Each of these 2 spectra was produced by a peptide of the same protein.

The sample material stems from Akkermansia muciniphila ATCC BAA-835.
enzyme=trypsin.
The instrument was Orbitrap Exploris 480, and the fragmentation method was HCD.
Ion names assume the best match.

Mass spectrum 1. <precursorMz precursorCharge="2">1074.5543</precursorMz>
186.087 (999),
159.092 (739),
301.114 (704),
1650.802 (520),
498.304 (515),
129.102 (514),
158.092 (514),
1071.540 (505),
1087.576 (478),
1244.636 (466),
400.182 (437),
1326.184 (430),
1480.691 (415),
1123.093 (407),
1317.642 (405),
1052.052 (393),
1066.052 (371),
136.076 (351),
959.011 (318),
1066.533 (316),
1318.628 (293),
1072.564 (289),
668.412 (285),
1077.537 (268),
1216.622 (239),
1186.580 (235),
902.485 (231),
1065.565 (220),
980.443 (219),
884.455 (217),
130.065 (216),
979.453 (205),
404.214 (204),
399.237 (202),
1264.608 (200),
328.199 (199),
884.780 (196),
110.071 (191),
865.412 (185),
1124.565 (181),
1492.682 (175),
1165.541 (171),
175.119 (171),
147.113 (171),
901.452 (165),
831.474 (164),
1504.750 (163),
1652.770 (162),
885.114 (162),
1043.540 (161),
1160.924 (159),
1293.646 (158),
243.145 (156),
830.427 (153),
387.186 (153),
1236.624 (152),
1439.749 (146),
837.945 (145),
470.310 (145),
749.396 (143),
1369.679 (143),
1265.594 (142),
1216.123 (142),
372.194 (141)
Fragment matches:
1650.802: y14
498.304: b5
158.092: y1-NH3
1071.540: y9
1480.691: y12
1317.642: y11
1066.052: parent-NH3^2
136.076: immonium Y
668.412: b7
1077.537: b10
1186.580: y10
399.237: b4
328.199: b3
110.071: immonium H
175.119: y1
901.452: y7
831.474: b8
470.310: a5
Proposed peptide: KAQAVGLYMDGLFEEAHLR
Estimated confidence: 99%

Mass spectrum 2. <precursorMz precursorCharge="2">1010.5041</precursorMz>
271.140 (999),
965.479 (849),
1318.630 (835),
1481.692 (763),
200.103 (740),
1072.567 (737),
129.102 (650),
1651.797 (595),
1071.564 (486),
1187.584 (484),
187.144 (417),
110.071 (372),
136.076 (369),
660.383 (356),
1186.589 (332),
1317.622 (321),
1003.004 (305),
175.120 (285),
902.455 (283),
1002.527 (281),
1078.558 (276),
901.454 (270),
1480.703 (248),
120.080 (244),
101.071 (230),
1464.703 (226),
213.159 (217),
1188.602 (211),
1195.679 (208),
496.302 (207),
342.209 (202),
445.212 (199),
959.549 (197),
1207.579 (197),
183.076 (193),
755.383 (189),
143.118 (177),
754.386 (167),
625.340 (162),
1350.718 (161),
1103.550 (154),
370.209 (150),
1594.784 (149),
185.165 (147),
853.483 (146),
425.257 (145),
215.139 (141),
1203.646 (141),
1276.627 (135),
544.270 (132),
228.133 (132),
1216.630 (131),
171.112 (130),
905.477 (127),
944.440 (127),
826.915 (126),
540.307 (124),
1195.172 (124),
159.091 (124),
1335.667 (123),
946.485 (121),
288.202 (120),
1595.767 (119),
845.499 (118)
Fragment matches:
271.140: b3
200.103: b2
1071.564: y9
1187.584: y10 13C
110.071: immonium H
136.076: immonium Y
1186.589: y10
1317.622: y11
175.120: y1
902.455: y16-NH3^2
901.454: y7
1480.703: y12
120.080: immonium F
101.071: immonium Q
496.302: y4
183.076: b2-NH3
754.386: y6
625.340: y5
370.209: b4
425.257: y3
228.133: int AVG
540.307: b6
288.202: y2
1595.767: b15
Proposed peptide: AQAVGLYMDGLFEEAHLR
Estimated confidence: 99%

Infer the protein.
PpiC-type peptidyl-prolyl cis-trans isomerase (Amuc_0167, B2ULW7).

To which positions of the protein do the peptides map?
KAQAVGLYMDGLFEEAHLR (330-348), AQAVGLYMDGLFEEAHLR (331-348).

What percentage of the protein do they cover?
5% of the protein: 19 of 357 residues.